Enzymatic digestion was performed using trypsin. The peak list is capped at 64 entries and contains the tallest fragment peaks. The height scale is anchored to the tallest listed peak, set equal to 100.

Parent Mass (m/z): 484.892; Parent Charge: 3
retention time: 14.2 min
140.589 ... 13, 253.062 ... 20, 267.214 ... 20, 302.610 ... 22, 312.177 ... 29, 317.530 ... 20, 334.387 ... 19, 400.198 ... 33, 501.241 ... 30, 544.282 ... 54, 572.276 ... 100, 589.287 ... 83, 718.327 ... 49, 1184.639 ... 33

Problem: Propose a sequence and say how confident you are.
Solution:
#1 RNETAYENYHR | almost certain

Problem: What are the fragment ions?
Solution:
mz,ion
312.177,y2
589.287,y4
718.327,y5
400.198,b3
501.241,b4
572.276,b5
544.282,a5